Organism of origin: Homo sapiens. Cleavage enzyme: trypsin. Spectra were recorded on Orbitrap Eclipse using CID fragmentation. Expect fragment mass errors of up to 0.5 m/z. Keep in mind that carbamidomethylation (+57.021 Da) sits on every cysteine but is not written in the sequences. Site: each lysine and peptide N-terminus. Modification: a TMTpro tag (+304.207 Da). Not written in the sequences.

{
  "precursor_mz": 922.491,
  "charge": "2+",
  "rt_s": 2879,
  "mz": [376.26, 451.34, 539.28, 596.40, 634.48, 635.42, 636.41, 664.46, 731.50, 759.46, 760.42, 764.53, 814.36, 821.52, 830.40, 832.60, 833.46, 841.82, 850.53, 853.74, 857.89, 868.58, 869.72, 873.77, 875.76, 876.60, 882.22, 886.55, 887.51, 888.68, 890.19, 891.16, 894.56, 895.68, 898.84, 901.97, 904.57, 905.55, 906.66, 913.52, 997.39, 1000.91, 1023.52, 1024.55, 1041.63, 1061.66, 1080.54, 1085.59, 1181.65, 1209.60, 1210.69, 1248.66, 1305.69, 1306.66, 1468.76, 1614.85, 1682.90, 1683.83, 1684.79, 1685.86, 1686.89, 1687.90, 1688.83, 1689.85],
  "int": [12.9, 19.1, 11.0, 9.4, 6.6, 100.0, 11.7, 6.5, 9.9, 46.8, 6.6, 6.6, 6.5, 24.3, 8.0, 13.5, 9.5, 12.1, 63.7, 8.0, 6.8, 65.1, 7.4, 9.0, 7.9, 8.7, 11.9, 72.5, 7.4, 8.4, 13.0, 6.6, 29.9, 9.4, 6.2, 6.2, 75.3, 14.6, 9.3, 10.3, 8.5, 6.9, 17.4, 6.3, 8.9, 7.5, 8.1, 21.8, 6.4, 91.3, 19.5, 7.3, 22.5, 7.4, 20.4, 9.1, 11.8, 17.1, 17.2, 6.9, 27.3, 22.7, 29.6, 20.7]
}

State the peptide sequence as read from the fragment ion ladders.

Precursor (2+) at m/z 922.491: neutral mass 1842.967 Da.

y-ion series, C-terminus onward, starting at 19.018 (water plus a proton):
y1 451.34: +432.32 = K(+304.21)
y3 635.42: +184.08 = maybe A + L/I, or P + S; order not shown
y4 764.53: +129.11 = E
y5 821.52: +56.99 = G
y7 1085.59: +264.07 = maybe T + Y; order not shown
y8 1248.66: +163.07 = Y
y9 1305.69: +57.03 = G
y10 1468.76: +163.07 = Y
Whole peptide (MH+) minus the last y ion: 375.21 = A with the terminal +304.21

b series read N-terminus first; origin at a proton (1.007):
b1 376.26: +375.25 = A with the terminal +304.21
b2 539.28: +163.02 = Y
b3 596.40: +57.12 = G
b4 759.46: +163.06 = Y
b6 1023.52: +264.06 = maybe T + Y; order not shown
b7 1080.54: +57.02 = G
b8 1209.60: +129.06 = E
b9 1306.66: +97.06 = P
Step from the last b ion to MH+ less water: 519.30 = maybe K(+304.21) + S; order not shown

Joining the ladders at b 1306.66 and y 451.34: 86.98 = S

Together the steps give AYGY<gap 264.06>GEPSK, with each open stretch written as its mass.

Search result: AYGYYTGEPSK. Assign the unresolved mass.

YT accounts for the 264.06 gap (calc. 264.111).
Total: 1842.965 Da calculated, 1842.967 Da from the precursor.

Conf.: confident
Peak labels:
b1	376.26
y1	451.34
b2	539.28
b3	596.40
y3	635.42
y3 iso1	636.41
a4	731.50
b4	759.46
b4 iso1	760.42
y4	764.53
y5	821.52
y6-H2O or b5-H2O	904.57
precursor-H2O++	913.52
b6	1023.52
b6 iso1	1024.55
b7	1080.54
y7	1085.59
a8	1181.65
b8	1209.60
b8 iso1	1210.69
y8	1248.66
y9	1305.69
b9	1306.66
y10	1468.76